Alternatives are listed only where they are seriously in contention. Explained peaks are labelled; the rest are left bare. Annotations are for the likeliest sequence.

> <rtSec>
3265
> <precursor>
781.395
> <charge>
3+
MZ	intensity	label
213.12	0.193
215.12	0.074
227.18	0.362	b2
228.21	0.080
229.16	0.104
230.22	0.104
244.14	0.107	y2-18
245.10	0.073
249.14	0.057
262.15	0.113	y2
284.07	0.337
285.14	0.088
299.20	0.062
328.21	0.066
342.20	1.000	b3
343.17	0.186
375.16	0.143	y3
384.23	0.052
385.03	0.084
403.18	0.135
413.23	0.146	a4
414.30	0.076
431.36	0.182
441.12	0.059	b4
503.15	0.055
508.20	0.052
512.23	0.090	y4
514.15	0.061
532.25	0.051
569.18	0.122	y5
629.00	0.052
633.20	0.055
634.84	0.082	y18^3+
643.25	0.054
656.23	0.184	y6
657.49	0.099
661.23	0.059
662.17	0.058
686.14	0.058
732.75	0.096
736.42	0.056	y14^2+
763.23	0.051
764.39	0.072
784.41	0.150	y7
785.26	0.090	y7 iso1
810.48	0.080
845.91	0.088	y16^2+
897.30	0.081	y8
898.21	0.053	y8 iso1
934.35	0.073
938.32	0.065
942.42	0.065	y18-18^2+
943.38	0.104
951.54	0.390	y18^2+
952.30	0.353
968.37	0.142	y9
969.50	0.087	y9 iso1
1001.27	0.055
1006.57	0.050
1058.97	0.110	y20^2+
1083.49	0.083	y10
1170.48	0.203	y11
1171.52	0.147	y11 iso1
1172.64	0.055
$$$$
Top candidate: LIDVPDAFTEASDALQSGHLSR (prob. 0.99)
Mods: none
Chemical formula: C101H160N28O36
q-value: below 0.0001
Protein match: Purine catabolism regulatory protein (pucR, O32138)
Organism: Bacillus subtilis
Residues the ladder does not order: P5-D6, A7-F8, T9-A11, S21-R22

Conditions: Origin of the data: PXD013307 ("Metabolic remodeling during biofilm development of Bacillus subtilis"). Source organism: Bacillus subtilis subsp. subtilis NCIB 3610 = ATCC 6051 = DSM 10. Sample conditions: strain: NCIB 3610; material: pellicle biofilm cells; time: 32 h. Proteolysis was carried out with trypsin. The peptide ions were fragmented by HCD. Fragments were measured at unit resolution, so match them within 0.5 m/z.